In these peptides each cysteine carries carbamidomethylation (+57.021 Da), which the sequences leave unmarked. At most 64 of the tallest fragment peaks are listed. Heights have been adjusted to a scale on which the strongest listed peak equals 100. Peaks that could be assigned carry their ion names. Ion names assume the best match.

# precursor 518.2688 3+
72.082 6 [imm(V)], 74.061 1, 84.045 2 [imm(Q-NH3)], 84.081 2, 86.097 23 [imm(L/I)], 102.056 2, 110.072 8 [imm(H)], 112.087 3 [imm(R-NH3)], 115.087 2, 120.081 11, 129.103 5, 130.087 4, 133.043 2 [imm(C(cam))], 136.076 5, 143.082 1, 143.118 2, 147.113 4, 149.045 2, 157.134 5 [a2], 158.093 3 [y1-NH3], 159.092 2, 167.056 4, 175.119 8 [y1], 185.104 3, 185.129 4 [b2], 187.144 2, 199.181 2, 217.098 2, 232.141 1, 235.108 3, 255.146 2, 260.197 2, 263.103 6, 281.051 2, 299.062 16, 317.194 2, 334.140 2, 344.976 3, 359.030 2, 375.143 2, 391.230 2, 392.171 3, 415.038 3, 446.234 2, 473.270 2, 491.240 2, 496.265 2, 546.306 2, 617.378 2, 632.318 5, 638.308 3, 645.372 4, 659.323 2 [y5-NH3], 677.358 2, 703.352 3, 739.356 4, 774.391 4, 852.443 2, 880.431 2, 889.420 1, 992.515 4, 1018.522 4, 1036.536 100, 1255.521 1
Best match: LAAVDAQHADLLCR
ID confidence: 50%
Precursor neutral mass: 1551.785 Da

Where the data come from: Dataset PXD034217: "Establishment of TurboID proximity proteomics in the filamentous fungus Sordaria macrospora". The sample was sourced from Sordaria macrospora. The sample: material: mycelium; medium: Sordaria Westergaard's medium with 50 nM biotin and 40 mg/L arginine; time: 4 days growth; treatment: biotin boost 10 µM, 30 min; extract: biotin affinity purification (Strep-Tactin). Digestion: trypsin. Acquired on Q Exactive HF. Where isotope peaks gave a fragment's charge, it was converted to its singly charged m/z.